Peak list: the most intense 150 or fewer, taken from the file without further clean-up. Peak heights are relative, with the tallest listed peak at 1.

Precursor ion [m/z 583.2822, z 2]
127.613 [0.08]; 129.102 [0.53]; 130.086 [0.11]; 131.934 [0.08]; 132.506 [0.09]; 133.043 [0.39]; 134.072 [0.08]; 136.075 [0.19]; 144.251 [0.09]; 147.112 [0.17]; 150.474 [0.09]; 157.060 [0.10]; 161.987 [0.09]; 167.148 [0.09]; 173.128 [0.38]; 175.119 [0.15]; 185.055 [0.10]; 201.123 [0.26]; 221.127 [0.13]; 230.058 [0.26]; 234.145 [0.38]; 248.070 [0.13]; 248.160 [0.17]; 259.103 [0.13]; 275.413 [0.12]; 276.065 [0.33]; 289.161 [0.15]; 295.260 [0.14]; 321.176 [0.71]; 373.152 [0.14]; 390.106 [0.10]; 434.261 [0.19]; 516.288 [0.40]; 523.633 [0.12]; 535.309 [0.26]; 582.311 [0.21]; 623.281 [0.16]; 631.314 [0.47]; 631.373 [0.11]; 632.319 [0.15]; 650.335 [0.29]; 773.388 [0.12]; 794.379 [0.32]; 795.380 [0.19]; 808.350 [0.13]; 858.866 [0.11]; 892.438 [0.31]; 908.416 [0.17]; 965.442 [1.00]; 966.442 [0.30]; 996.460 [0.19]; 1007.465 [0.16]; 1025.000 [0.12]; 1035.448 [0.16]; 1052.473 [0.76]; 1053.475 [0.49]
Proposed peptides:
1) ISGNYDNLNR (near certain)
Modified residues: none | Chemical formula: C48H76N16O18 | Precursor mass error: -2.1 ppm | Matched intensity: 44% | Bond coverage: 8 of 9 | Species: Flavobacterium johnsoniae | Precursor neutral mass: 1164.550 Da | Termini: one end was not made by the enzyme | Residues the ladder does not order: N7-L8
Explained peaks: 965.442 is y8+, 1052.473 is y9+, 1053.475 is y9+ iso1, 631.314 is y5+, 516.288 is y4+, 173.128 is a2+, 794.379 is y6+, 966.442 is y8+ iso1, 201.123 is b2+, 136.075 is Imm-Y, 795.380 is y6+ iso1, 908.416 is y7+, 1035.448 is y9-NH3+, 175.119 is y1+, 632.319 is y5+ iso1, 289.161 is y2+, 259.103 is int. SGN

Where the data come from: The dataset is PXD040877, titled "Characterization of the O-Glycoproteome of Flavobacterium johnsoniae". Sample from Flavobacterium johnsoniae UW101. Experimental condition: strain: UW101; extract: SDS-PAGE gel bands, trypsin digest. Peptides were generated by digestion with trypsin. The instrument in this experiment was Orbitrap Fusion Lumos.